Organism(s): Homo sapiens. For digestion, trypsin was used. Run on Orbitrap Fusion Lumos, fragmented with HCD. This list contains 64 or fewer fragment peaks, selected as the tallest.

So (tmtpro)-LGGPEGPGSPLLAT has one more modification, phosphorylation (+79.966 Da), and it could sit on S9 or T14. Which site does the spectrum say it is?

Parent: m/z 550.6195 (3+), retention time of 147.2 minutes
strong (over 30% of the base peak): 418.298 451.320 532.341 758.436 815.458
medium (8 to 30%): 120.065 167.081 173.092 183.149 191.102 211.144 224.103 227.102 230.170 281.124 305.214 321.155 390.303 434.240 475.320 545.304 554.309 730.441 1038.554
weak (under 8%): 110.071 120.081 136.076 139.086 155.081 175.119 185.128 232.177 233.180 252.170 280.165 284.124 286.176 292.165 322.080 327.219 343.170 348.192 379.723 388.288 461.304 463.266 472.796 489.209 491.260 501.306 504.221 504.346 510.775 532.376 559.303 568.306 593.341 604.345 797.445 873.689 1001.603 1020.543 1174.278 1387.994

Ion evidence (y1 at 120.065 and y2 at 191.102) fits S9, not T14. Result: site S9, (tmtpro)-LGGPEGPGS(ph)PLLAT.

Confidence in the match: 99%
Annotation: 120.07 y1 | 155.08 int. GP | 173.09 y2-H2O | 183.15 int. PL-CO | 185.13 int. LA | 191.10 y2 | 211.14 int. PL | 227.10 int. PE | 284.12 int. GPE | 286.18 y3-H2O | 305.21 intact tag | 322.08 int. PGS(ph) | 390.30 a1 | 418.30 b1 | 475.32 b2 | 504.35 a3 | 532.34 b3 | 730.44 a5 | 758.44 b5 | 797.45 b6-H2O | 815.46 b6 | 1020.54 y11-H3PO4 | 1038.55 b9-H3PO4